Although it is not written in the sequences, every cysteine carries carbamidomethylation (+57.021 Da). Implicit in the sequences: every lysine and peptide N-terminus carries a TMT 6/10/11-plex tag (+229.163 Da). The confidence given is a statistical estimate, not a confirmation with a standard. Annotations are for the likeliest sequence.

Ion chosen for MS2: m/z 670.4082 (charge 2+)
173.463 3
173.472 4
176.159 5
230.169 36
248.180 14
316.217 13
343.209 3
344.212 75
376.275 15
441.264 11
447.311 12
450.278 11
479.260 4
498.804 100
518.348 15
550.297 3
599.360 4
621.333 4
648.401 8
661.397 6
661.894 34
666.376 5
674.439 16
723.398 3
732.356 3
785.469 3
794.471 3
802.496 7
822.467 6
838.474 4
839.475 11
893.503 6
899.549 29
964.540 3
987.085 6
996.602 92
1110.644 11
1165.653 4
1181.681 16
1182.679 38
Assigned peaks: 376.275: y1, 447.311: y2, 518.348: y3, 674.439: y5, 802.496: y6, 899.549: y7, 450.278: y7^2+, 996.602: y8, 498.804: y8^2+, 344.212: b1, 441.264: b2, 666.376: b4, 723.398: b5, 822.467: b6, 893.503: b7, 964.540: b8, 785.469: y6-NH3, 316.217: a1, 794.471: a6, 661.397: p-H2O^2+, 661.894: p-NH3^2+, 479.260: internal PPQGV, 550.297: internal PPQGVA, 230.169: cleaved tag
Best candidate: NPPQGVAAK [secure, 99%]
Modified residues: only the fixed ones; Calculated monoisotopic mass: 1338.8025 Da; Explained intensity: 79%; Backbone bonds with an ion: 8 of 8; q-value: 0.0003; From protein: Dienelactone hydrolase domain-containing protein (CTHT_0013300, G0S1E4); Species: Chaetomium thermophilum; Order taken from the database: none

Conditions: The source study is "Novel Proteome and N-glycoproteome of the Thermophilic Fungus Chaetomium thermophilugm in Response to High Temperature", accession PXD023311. Species sampled: Thermochaetoides thermophila. Recorded for this sample: strain: CGMCC 3.17990; material: mycelium; medium: CCM medium; time: 3 days growth; temperature: 30, 50 and 55 °C mixed in one TMT set; fraction: 11. Digested with trypsin. Peptides were fragmented with HCD and the spectra were recorded on Q Exactive Plus.